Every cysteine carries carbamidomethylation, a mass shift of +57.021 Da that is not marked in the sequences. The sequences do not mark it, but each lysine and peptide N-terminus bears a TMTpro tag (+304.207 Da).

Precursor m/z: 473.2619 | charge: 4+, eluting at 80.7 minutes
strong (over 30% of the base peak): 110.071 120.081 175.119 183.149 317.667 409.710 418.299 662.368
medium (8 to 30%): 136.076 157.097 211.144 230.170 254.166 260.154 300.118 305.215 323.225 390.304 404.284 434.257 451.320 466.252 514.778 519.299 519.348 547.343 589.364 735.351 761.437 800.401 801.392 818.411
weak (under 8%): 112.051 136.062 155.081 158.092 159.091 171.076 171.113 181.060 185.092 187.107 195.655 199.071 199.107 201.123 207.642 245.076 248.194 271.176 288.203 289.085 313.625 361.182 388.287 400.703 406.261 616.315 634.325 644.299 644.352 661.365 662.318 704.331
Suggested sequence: IEDVTPIPSDSTRR [99%]
Mods: only the fixed ones | Molecular formula: C74[13C]7H137N21[15N]2O28 | Monoisotopic mass: 1889.0179 Da | Explained intensity: 62% | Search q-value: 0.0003 | Source protein: Small ribosomal subunit protein uS11 (RPS14, P62263) | Location: 129-142 | Organism: Homo sapiens | Order not fixed by the main ion series: S11-R13
Annotated peaks:
mz,ion
662.368,b3
409.710,y7++
183.149,PI-CO internal
175.119,y1
418.299,b1
317.667,y5++
305.215,whole tag
260.154,y4++
761.437,b4
547.343,b2
390.304,a1
211.144,PI internal
519.299,y4
818.411,y7
801.392,y7-NH3
514.778,y9++
519.348,a2
800.401,y7-H2O
466.252,y8++
157.097,PS-CO internal
300.118,PSD internal
158.092,y1-NH3
199.107,TP internal
171.113,TP-CO internal
185.092,PS internal
644.299,PSDSTR internal
704.331,y6-NH3
644.352,b3-H2O
634.325,y5
201.123,VT internal
400.703,y7-H2O++
361.182,y6++
616.315,y5-H2O
245.076,ED internal

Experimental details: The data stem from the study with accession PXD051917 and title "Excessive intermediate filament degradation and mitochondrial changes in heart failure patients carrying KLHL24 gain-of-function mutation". Source organism: Homo sapiens. The proteins had been digested by trypsin. MS instrument: Orbitrap Exploris 480 | fragmentation: HCD.